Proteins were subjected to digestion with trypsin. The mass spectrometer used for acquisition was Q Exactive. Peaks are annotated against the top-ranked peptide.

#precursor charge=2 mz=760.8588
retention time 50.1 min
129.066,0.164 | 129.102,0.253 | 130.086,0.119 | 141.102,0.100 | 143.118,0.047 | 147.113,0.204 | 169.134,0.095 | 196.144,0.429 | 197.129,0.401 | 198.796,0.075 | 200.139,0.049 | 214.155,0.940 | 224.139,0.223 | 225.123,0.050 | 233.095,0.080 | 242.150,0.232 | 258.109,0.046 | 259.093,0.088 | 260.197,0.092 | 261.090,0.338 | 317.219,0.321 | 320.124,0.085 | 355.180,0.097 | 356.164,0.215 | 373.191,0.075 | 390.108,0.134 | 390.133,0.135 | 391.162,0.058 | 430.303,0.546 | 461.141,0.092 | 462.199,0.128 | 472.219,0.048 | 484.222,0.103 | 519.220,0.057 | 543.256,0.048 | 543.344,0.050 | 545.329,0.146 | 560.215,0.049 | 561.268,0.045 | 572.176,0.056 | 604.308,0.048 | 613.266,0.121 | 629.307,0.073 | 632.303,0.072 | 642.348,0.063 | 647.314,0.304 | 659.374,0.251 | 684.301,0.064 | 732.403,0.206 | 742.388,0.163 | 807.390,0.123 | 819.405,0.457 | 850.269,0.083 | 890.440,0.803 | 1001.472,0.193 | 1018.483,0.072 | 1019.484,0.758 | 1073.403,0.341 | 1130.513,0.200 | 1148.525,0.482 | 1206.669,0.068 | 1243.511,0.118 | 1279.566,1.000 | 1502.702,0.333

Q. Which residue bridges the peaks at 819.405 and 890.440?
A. gap=71.035; residue=alanine (A); residue mass=71.037

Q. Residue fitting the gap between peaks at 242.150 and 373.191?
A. The match is methionine (M): gap 131.041, residue mass 131.040.

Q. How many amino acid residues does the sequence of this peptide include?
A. The peptide is 13 residues long.

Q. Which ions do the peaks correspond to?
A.
147.113  y1
260.197  y2
317.219  y3
430.303  y4
545.329  y5
659.374  y6
819.405  y7
890.440  y8
1019.484  y9
1148.525  y10
1279.566  y11
242.150  b2
373.191  b3
129.102  y1-H2O
130.086  y1-NH3
642.348  y6-NH3
1001.472  y9-H2O
1130.513  y10-H2O
224.139  b2-H2O
225.123  b2-NH3
355.180  b3-H2O
356.164  b3-NH3
484.222  b4-H2O
613.266  b5-H2O
684.301  b6-H2O
1073.403  b9-H2O
1243.511  b11-H2O
214.155  a2
233.095  internal ME-CO
259.093  internal EE
261.090  internal ME
390.108  internal C[+57.0215]ND
390.133  internal MEE

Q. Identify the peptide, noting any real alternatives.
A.
#1 QIMEEAC[+57.0215]NDLGLK [0.99]

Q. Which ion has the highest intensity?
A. The peak at m/z 1279.566 is the ion y11, which here means the last 11 residues (MEEACNDLGLK), charge 1+.

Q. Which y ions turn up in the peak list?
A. y1, y2, y3, y4, y5, y6, y7, y8, y9, y10 and y11.

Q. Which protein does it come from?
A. DUF3798 domain-containing protein (FUT82_04205, A0A0B7GZD5, Treponema phagedenis), residues 195 to 207.

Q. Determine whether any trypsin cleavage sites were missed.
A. No missed sites.